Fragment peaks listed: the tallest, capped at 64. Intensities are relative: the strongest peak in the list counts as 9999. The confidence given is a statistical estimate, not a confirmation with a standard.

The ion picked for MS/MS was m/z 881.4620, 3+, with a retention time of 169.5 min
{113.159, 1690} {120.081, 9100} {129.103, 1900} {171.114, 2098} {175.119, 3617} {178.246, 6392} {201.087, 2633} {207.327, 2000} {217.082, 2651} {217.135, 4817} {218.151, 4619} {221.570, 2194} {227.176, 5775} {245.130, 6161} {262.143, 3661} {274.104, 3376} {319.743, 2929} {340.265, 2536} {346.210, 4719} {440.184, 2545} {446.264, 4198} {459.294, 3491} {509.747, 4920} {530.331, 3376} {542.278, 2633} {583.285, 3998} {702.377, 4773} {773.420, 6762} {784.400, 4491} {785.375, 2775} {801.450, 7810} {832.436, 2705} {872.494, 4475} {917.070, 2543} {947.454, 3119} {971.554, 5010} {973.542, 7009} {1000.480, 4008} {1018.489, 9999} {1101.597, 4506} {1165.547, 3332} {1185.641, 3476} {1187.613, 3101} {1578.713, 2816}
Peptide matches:
- ILLLDEATSALDAESEGIVQQALDK | 90%
PTMs: none
Calculated mass: 2641.3698 Da
From protein: Multidrug resistance protein pgp-1 (pgp-1, P34712)
Taxon: Caenorhabditis elegans
Neutral mass: 2641.364 Da
Peak annotations: 262.14 -> y2+ | 446.26 -> y4+ | 702.38 -> y6+ | 801.45 -> y7+ | 971.55 -> y9+ | 1187.61 -> y11+ | 227.18 -> b2+ | 340.27 -> b3+ | 129.10 -> y1-H2O+ | 542.28 -> y10-NH3++ | 274.10 -> int(SEG)

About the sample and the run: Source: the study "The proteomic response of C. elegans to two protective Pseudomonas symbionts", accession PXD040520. The material is from Caenorhabditis elegans. Sample details: material: whole body; genotype: wild type; treatment: Pseudomonas lurida MYb11; time: 12 h post L4 (young adult); medium: peptone-free medium plates. Protein cleavage by trypsin. These are HCD spectra acquired on Orbitrap Fusion Lumos.